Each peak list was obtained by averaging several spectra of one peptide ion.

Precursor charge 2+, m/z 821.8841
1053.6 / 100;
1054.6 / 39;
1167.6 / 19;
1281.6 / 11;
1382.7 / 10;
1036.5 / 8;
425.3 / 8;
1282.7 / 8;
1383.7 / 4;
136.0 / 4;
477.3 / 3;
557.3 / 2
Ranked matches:
- LFTNNPSGSWNSYR	90%
PTMs: none; Molecular formula: C73H103N21O23; Monoisotopic mass: 1641.7536 Da; Matched intensity: 98%; Backbone bonds with an ion: 5 of 13; Order not fixed by the main ion series: L1-F2, P6-N11, S12-R14
Peak identities: 425.3 [y3] | 1053.6 [y9] | 1167.6 [y10] | 1281.6 [y11] | 1382.7 [y12] | 1036.5 [y9-NH3] | 136.0 [immonium Y] | 1054.6 [y9 iso1] | 1282.7 [y11 iso1] | 1383.7 [y12 iso1]

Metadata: organism=Zea mays. Method used for fragmentation: HCD. Fragment m/z values are accurate only to about 0.5.